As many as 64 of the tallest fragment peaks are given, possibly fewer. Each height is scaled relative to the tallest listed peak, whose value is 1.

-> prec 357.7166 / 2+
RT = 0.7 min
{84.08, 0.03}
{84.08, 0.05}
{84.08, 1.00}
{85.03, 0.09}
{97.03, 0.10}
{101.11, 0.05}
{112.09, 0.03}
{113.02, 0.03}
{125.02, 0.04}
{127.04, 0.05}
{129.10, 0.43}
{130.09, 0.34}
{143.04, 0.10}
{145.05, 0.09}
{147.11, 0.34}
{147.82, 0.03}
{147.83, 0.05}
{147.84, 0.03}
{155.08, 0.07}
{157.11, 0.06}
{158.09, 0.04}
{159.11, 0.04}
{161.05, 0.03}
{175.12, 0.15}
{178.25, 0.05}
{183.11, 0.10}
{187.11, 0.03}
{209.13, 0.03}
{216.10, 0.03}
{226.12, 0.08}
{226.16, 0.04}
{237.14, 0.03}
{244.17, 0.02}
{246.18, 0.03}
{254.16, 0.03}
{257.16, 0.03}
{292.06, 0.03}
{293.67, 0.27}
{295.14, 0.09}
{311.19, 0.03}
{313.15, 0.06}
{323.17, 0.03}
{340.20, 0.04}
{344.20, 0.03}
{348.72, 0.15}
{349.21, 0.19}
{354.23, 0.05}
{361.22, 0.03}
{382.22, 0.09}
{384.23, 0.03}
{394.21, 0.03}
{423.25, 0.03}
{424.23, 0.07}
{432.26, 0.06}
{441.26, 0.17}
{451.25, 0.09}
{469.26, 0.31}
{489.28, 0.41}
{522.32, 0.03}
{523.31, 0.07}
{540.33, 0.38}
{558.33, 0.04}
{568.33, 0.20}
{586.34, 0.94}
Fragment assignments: {"175.12": "y1 +R", "361.22": "y3 +SV", "432.26": "y4 +A", "489.28": "y5 +G", "586.34": "y6 +P", "293.67": "y6^2", "226.16": "b2 +KP", "157.11": "y1-18", "158.09": "y1-17", "257.16": "y2-17", "344.20": "y3-17", "568.33": "y6-18", "209.13": "b2-17", "101.11": "a1", "348.72": "precursor-18^2", "349.21": "precursor-17^2", "216.10": "internal-GAS", "226.12": "internal-PGA", "313.15": "internal-PGAS", "84.08": "Imm-K-17", "112.09": "Imm-R-17"}
Proposed peptide: KPGASVR
Estimated confidence: probable
Theoretical neutral mass: 713.4184 Da
Error: +0.3 ppm
Intensity explained: 50%
From protein: Immunoglobulin epsilon heavy chain (P0DOX4)
Taxon: Homo sapiens

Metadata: Source organism: Homo sapiens. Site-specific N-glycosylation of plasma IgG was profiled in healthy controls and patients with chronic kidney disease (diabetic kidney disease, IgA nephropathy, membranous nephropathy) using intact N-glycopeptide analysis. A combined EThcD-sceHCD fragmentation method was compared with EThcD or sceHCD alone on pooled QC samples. enzyme=trypsin. Mass spectrometer Orbitrap Fusion Lumos, fragmentation HCD.